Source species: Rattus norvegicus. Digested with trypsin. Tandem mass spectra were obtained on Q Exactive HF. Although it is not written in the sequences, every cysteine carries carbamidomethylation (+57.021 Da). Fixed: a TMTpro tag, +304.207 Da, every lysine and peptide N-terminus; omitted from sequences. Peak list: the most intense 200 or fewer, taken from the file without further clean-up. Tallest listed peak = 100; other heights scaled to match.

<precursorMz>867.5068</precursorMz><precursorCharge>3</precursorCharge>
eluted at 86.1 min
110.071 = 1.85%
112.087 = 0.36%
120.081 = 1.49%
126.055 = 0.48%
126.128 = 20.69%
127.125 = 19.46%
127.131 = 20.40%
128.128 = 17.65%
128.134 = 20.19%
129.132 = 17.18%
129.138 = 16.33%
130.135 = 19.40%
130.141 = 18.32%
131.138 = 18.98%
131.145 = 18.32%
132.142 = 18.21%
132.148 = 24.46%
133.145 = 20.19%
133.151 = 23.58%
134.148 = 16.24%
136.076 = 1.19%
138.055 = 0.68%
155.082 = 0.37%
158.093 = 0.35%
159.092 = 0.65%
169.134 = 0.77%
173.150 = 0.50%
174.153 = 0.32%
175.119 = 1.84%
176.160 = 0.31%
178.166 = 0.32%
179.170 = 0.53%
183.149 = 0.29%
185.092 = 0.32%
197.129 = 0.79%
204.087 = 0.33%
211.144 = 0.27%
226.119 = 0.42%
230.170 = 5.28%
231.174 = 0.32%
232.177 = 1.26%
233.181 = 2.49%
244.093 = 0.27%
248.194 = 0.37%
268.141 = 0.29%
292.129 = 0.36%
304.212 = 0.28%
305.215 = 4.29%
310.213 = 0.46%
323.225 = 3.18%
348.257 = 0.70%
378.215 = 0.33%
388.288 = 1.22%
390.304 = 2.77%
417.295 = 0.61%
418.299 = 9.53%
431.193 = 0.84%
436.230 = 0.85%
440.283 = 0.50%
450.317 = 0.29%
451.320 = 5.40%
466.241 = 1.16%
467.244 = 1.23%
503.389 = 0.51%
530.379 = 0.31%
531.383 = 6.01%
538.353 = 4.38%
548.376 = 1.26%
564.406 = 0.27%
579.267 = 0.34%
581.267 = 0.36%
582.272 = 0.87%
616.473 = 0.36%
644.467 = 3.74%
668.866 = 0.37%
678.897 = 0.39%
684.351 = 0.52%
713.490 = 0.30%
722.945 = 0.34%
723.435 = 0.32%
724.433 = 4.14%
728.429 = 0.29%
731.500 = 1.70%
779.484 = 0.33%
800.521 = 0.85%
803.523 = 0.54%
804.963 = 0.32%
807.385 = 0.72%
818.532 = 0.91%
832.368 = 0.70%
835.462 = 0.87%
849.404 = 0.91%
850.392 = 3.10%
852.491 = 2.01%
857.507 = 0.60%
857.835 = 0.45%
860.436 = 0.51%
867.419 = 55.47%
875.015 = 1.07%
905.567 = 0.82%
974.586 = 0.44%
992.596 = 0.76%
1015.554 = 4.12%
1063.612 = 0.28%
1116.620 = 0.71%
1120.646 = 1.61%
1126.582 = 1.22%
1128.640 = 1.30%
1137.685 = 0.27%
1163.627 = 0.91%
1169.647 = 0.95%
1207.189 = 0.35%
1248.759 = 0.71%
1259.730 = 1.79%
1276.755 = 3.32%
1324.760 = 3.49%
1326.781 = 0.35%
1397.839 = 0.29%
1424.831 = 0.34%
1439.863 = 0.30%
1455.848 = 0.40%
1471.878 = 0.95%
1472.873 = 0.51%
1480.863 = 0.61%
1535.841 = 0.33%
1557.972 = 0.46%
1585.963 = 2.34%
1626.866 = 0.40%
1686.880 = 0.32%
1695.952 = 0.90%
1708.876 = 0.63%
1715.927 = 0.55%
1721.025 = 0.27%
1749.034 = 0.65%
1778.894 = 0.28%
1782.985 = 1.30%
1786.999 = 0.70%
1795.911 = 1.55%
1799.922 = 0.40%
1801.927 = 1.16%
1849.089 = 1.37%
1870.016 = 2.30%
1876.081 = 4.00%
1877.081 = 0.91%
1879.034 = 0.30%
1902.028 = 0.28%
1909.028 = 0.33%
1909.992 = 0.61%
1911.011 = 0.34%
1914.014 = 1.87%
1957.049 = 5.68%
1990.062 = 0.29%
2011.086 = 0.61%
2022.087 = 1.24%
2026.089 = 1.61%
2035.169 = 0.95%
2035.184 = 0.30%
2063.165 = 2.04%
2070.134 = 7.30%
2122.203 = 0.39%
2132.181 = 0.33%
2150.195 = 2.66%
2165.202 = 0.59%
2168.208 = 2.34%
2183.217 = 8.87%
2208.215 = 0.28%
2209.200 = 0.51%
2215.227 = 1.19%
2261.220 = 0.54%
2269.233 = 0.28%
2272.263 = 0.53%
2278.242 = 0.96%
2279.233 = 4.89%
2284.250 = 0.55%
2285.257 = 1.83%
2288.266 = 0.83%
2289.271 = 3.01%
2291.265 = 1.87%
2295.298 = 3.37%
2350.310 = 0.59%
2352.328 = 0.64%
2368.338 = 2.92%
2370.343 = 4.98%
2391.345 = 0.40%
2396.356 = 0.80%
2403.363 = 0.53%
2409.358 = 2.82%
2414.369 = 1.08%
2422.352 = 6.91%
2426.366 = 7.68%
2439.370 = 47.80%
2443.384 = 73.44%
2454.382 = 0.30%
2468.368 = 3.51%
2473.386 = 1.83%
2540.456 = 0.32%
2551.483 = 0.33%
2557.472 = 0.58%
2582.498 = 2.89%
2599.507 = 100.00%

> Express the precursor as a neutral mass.
Mass (neutral) 2599.499 Da, computed as (m/z − 1.00728) × 3.

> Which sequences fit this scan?
#1 LILSSSSQRPVIYQWSK | 0.99

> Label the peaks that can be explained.
y(1) +K 451.320, y(2) +S 538.353, y(3) +W 724.433, y(4) +Q 852.491, y(5) +Y 1015.554, y(6) +I 1128.640, y(8) +PV 1324.760, y(9) +R 1480.863, y(10)++ +Q 804.963, y(11) +S 1695.952, y(12) +S 1782.985, y(13) +S 1870.016, y(14) +S 1957.049, y(15) +L 2070.134, y(16) +I 2183.217, b(1) +L 418.299, b(2) +I 531.383, b(3) +L 644.467, b(4) +S 731.500, b(5) +S 818.532, b(6) +S 905.567, b(7) +S 992.596, b(8) +Q 1120.646, b(9) +R 1276.755, b(12) +PVI 1585.963, b(13) +Y 1749.034, b(13)++ 875.015, b(15) +QW 2063.165, b(16) +S 2150.195, y(4)-NH3 835.462, y(16)-H2O 2165.202, b(4)-H2O 713.490, b(5)-H2O 800.521, b(7)-H2O 974.586, b(9)-NH3 1259.730, b(10)-NH3++ 678.897, b(11)-NH3 1455.848, b(11)-NH3++ 728.429, b(16)-H2O 2132.181, a(1) 390.304, a(2) 503.389, a(3) 616.473, a(9) 1248.759, a(12) 1557.972, a(13) 1721.025, a(15) 2035.169, a(16) 2122.203, internal PVI 310.213, imm(R-NH3) 112.087, imm(Y) 136.076, imm(W) 159.092, whole tag 305.215, reporter 126.128, reporter 127.125, reporter 127.131, reporter 128.128, reporter 128.134, reporter 129.132, reporter 129.138, reporter 130.135, reporter 130.141, reporter 131.138, reporter 131.145, reporter 132.142, reporter 132.148, reporter 133.145, reporter 133.151, reporter 134.148

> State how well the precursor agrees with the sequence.
Computed m/z 867.5067, giving +0.1 ppm error.